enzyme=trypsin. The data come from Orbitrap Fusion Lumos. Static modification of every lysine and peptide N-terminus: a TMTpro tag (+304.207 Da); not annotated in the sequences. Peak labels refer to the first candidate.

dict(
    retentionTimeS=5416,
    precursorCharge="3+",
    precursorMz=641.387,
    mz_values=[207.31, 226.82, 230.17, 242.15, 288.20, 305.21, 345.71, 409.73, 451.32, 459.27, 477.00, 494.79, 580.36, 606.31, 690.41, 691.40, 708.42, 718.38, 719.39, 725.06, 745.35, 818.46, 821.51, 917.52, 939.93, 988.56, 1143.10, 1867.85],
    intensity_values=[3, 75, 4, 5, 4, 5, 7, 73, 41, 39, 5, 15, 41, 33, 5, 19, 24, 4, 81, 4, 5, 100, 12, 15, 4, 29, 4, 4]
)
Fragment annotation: 451.32 = y1, 580.36 = y2, 708.42 = y3, 821.51 = y4, 606.31 = b3, 719.39 = b4, 818.46 = b5, 917.52 = b6, 988.56 = b7, 690.41 = y3-H2O, 691.40 = y3-NH3, 345.71 = y3-H2O++, 242.15 = internal LQ, 305.21 = whole tag
Putative peptide: AN(deam)DIVVALLQEK
Probability correct: 95%
Modifications: deamidation on N2 | Monoisotopic mass: 1921.1381 Da | Matched intensity: 63% | Bond coverage: 9 of 11 | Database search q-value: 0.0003 | Observed mass: 1921.139 Da | Residues whose order the peaks leave open: A1-D3